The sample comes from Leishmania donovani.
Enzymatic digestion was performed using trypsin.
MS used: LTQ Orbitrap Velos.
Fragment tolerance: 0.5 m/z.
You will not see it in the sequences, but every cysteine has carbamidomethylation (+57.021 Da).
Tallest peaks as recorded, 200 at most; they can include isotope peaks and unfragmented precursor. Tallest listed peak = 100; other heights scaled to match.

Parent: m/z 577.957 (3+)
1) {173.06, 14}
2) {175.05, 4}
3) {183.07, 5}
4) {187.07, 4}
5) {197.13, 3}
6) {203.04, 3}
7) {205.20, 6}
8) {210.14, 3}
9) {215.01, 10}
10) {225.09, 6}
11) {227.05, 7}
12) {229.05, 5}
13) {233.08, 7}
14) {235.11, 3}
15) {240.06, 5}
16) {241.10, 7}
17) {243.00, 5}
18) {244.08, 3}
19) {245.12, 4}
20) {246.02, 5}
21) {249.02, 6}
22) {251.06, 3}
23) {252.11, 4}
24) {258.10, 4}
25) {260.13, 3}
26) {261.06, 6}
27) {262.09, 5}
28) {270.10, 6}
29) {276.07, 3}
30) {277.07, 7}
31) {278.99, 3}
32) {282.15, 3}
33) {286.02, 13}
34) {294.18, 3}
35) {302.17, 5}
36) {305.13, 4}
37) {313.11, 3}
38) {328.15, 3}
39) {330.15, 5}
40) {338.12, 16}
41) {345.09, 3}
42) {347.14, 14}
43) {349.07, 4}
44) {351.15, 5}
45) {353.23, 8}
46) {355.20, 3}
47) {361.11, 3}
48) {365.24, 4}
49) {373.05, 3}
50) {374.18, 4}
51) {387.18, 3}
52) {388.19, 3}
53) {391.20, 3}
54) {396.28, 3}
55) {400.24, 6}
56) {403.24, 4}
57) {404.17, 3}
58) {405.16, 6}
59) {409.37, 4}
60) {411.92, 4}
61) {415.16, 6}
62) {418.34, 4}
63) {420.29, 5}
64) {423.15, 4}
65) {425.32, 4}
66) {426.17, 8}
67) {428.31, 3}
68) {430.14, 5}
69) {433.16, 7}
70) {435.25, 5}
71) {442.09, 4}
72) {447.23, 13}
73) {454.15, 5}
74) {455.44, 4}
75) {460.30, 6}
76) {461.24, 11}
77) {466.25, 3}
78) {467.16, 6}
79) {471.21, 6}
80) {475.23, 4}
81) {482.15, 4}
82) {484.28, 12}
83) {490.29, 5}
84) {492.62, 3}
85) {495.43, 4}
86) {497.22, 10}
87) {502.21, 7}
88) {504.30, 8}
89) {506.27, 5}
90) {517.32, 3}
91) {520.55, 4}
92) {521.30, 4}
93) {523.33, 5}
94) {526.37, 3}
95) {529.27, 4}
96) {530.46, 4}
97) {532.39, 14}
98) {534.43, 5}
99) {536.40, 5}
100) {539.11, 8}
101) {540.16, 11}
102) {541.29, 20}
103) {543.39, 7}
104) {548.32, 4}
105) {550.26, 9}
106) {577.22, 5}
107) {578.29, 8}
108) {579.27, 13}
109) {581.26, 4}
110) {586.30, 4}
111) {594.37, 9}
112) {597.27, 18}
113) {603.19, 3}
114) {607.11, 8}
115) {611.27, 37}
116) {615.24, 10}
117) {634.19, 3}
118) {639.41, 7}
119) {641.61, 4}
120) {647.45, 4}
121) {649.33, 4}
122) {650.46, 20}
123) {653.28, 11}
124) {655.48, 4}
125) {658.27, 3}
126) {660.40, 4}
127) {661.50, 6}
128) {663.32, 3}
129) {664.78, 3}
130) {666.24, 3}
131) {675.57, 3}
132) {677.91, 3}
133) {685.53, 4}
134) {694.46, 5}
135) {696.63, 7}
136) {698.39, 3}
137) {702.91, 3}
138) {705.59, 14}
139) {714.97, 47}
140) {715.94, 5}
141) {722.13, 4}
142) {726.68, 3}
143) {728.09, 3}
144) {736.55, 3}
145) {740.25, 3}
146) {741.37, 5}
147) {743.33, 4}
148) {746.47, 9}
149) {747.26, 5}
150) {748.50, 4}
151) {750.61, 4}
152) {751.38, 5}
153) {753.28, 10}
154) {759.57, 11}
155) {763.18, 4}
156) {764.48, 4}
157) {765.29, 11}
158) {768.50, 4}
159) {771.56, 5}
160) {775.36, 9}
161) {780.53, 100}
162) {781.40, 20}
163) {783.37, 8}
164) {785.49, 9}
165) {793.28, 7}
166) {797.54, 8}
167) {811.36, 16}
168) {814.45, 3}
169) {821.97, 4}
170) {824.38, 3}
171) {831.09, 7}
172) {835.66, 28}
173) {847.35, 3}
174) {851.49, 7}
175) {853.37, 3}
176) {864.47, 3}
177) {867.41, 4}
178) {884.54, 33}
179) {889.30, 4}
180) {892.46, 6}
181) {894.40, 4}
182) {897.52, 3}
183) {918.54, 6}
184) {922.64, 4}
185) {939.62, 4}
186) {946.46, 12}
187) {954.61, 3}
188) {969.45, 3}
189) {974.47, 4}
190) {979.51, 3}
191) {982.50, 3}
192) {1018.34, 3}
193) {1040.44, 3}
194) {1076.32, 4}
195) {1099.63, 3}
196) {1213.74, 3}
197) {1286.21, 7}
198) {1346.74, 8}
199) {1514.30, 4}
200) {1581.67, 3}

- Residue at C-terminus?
  K, that is, lysine.

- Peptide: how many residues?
  Length: 15 residues.

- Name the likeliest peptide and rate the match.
  ATMESLCQDVLHSIK
Confidence in the match: firm

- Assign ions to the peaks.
  b2 173.06, y2 260.13, a3 276.07, b3-H2O 286.02, y3 347.14, b4 433.16, b8++ or y8-H2O++ 461.24, y4 484.28, y9-H2O++ 541.29, y9++ 550.26, y5 597.27, y10++ 607.11, b6-H2O 615.24, y11++ 650.46, y12++ 714.97, y13++ 780.53, y7 811.36

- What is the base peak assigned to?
  m/z: 780.53 | Ion: y13++ | Description: the last 13 residues (MESLCQDVLHSIK), charge 2+

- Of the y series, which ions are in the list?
  y2, y3, y4, y5, y7, y9, y10, y11, y12 and y13.